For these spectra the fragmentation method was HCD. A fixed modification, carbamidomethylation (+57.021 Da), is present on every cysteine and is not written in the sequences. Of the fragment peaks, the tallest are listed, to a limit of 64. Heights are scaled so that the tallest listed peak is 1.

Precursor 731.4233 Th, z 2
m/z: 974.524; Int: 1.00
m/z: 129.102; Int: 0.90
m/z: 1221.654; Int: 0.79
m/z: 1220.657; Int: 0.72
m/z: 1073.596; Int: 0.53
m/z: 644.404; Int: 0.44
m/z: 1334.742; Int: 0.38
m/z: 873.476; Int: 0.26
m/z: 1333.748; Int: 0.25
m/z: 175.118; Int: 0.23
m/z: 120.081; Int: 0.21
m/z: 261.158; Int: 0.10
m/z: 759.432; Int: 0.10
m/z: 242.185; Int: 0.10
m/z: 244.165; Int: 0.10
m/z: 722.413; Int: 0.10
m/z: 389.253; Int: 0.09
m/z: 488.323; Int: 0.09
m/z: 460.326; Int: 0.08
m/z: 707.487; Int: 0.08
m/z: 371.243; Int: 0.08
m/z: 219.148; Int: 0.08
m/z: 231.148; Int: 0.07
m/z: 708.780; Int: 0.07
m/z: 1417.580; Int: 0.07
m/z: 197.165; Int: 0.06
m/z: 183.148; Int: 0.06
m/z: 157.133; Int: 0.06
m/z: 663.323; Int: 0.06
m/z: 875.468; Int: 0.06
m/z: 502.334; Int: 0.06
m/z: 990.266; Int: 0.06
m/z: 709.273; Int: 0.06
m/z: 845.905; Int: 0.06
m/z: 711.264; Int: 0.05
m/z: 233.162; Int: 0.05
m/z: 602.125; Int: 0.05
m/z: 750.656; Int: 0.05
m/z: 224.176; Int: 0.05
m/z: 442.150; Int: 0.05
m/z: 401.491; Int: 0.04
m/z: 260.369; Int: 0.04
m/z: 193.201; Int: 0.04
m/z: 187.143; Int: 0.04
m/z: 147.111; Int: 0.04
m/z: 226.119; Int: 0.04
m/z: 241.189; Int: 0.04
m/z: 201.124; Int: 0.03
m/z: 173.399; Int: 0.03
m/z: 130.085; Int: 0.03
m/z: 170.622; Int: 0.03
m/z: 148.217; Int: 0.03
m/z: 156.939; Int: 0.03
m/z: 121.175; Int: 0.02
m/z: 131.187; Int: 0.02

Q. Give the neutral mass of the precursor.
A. Taking the proton mass 1.00728 off the m/z and then multiplying by 2 gives 1460.832 Da.

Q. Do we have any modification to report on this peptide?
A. No.

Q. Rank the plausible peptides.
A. KLFVTNDAATILR
Est. probability: 0.99
Could also be: none

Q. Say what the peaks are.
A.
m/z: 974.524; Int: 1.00 y9
m/z: 129.102; Int: 0.90 unknown
m/z: 1221.654; Int: 0.79 y11 iso1
m/z: 1220.657; Int: 0.72 y11
m/z: 1073.596; Int: 0.53 y10
m/z: 644.404; Int: 0.44 y6
m/z: 1334.742; Int: 0.38 y12 iso1
m/z: 873.476; Int: 0.26 y8
m/z: 1333.748; Int: 0.25 y12
m/z: 175.118; Int: 0.23 y1
m/z: 120.081; Int: 0.21 imm(F)
m/z: 261.158; Int: 0.10 int LF
m/z: 759.432; Int: 0.10 y7
m/z: 242.185; Int: 0.10 b2
m/z: 244.165; Int: 0.10 unknown
m/z: 722.413; Int: 0.10 precursor-H2O^2+
m/z: 389.253; Int: 0.09 b3
m/z: 488.323; Int: 0.09 b4
m/z: 460.326; Int: 0.08 a4
m/z: 707.487; Int: 0.08 unknown
m/z: 371.243; Int: 0.08 b3-H2O
m/z: 219.148; Int: 0.08 unknown
m/z: 231.148; Int: 0.07 unknown
m/z: 708.780; Int: 0.07 unknown
m/z: 1417.580; Int: 0.07 unknown
m/z: 197.165; Int: 0.06 unknown
m/z: 183.148; Int: 0.06 unknown
m/z: 157.133; Int: 0.06 unknown
m/z: 663.323; Int: 0.06 unknown
m/z: 875.468; Int: 0.06 unknown
m/z: 502.334; Int: 0.06 y4
m/z: 990.266; Int: 0.06 unknown
m/z: 709.273; Int: 0.06 unknown
m/z: 845.905; Int: 0.06 unknown
m/z: 711.264; Int: 0.05 unknown
m/z: 233.162; Int: 0.05 int LF-CO
m/z: 602.125; Int: 0.05 unknown
m/z: 750.656; Int: 0.05 unknown
m/z: 224.176; Int: 0.05 b2-H2O
m/z: 442.150; Int: 0.05 unknown
m/z: 401.491; Int: 0.04 unknown
m/z: 260.369; Int: 0.04 unknown
m/z: 193.201; Int: 0.04 unknown
m/z: 187.143; Int: 0.04 unknown
m/z: 147.111; Int: 0.04 unknown
m/z: 226.119; Int: 0.04 unknown
m/z: 241.189; Int: 0.04 unknown
m/z: 201.124; Int: 0.03 int VT
m/z: 173.399; Int: 0.03 unknown
m/z: 130.085; Int: 0.03 unknown
m/z: 170.622; Int: 0.03 unknown
m/z: 148.217; Int: 0.03 unknown
m/z: 156.939; Int: 0.03 unknown
m/z: 121.175; Int: 0.02 unknown
m/z: 131.187; Int: 0.02 unknown

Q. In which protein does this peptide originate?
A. T-complex protein 1 subunit theta (CCT8, P50990), residues 62 to 74.

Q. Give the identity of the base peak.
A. The ion observed at m/z 974.524 is y9. It represents the last 9 residues (TNDAATILR), charge 1+.